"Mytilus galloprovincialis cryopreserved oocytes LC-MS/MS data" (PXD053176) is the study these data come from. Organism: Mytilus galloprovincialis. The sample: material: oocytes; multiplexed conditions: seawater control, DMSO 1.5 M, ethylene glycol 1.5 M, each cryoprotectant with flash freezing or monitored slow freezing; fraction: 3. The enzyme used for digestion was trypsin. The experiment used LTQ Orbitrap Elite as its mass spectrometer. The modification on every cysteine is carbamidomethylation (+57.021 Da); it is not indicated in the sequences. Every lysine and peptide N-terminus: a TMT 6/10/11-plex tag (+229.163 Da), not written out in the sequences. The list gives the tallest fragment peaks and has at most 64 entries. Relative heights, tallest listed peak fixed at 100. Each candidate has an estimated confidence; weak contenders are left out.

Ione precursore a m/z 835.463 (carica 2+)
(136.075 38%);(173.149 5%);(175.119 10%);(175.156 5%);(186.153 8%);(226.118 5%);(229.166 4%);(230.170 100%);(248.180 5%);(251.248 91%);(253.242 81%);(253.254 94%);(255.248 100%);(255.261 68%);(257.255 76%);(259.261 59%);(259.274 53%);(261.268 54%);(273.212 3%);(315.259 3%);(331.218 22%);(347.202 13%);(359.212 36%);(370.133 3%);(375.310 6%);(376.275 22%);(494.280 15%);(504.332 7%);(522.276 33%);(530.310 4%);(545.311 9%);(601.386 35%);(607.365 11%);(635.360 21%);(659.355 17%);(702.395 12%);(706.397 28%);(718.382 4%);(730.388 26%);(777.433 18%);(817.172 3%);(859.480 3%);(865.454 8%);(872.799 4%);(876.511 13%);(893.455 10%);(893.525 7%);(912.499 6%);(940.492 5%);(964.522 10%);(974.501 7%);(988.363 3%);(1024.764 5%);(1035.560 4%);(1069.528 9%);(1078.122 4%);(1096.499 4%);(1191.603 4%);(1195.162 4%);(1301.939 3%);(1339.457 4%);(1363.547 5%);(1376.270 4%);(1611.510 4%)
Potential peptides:
1. EYIAAYEPQK	99%
Molecular formula: C72[13C]8H122N14[15N]2O22
Monoisotopic mass: 1668.9129 Da
Bond coverage: 9 of 9
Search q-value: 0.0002
Residues whose order the peaks leave open: none
Fragment assignments: y1 = 376.275; y2 = 504.332; y3 = 601.386; y6 = 964.522; y7 = 1035.560; b1 = 359.212; b2 = 522.276; b3 = 635.360; b4 = 706.397; b5 = 777.433; b6 = 940.492; b7 = 1069.528; a1 = 331.218; a2 = 494.280; a3 = 607.365; a6 = 912.499; immonium Y = 136.075; intact tag = 230.170